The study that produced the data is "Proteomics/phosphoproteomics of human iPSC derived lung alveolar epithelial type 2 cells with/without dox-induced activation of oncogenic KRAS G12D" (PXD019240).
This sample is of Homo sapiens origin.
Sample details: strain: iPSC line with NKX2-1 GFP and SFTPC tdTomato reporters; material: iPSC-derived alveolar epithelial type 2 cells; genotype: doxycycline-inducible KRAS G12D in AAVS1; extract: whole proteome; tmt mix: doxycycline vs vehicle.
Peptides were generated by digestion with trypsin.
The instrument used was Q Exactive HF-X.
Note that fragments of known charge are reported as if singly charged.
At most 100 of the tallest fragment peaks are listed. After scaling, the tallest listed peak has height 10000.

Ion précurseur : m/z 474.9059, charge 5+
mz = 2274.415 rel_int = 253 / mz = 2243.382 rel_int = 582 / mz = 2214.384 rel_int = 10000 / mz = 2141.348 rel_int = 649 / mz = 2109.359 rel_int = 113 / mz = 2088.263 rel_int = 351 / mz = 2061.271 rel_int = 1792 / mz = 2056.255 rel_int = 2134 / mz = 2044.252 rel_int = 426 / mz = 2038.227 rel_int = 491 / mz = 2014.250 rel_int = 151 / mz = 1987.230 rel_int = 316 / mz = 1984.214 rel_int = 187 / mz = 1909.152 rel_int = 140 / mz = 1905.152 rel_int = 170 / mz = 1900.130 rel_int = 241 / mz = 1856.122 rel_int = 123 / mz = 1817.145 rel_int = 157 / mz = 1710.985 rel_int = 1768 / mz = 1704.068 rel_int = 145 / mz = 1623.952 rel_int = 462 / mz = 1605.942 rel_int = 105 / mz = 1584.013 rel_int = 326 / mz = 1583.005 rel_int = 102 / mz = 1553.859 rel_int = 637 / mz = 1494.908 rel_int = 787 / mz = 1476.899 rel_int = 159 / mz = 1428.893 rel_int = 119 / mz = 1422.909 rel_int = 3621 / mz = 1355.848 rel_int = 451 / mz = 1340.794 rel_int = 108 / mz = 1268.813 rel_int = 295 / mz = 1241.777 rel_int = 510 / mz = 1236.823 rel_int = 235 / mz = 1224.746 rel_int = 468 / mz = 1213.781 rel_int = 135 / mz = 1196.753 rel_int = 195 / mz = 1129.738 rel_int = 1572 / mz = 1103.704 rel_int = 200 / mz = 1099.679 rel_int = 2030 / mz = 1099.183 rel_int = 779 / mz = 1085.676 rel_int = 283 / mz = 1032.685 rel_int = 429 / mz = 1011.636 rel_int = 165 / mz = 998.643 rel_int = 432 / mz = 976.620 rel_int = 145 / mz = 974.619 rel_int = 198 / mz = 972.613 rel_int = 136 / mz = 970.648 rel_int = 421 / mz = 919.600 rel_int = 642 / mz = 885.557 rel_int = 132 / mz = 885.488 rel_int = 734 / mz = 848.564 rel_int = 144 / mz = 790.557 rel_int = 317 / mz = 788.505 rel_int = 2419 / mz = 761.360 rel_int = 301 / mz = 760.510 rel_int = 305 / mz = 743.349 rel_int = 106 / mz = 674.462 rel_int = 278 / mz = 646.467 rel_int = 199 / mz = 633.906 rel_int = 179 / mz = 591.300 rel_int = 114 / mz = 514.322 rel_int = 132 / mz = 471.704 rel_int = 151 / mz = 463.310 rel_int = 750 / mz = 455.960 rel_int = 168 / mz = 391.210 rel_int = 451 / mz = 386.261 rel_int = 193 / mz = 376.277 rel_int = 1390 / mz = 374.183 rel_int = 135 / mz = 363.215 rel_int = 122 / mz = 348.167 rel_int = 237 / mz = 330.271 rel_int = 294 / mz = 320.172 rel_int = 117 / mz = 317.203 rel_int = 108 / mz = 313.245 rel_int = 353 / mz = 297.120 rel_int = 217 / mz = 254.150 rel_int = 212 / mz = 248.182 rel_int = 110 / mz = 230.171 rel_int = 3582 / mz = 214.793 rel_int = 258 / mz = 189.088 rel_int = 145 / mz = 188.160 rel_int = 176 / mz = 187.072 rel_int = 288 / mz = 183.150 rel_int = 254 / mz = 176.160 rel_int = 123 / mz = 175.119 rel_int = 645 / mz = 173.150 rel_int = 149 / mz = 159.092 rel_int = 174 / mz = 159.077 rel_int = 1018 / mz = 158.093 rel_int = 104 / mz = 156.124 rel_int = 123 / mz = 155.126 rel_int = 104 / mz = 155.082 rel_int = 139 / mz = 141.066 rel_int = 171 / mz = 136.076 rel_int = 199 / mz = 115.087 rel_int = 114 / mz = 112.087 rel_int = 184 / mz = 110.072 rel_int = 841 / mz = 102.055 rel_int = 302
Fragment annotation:
376.277 y1
790.557 y3
919.600 y4
1032.685 y5
1129.738 y6
1583.005 y10
317.203 b1
674.462 b2
788.505 b3
885.557 b4
998.643 b5
1085.676 b6
1241.777 b7
1268.813 y7-NH3
1355.848 y8-NH3
1224.746 b7-NH3
646.467 a2
760.510 a3
970.648 a5
1213.781 a7
102.055 immonium E
112.087 immonium R-NH3
230.171 tag ion
Interpretation: (tmt)-SK(tmt)NPISRPLEGK(tmt)K(tmt), near certain
Precursor error: +0.1 ppm; Explained intensity: 27%; Cleavages seen: 11 of 12; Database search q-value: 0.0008; Source protein: Nucleolar protein 8 (NOL8, Q76FK4); Protein positions: 668-680; Order taken from the database: G11-K12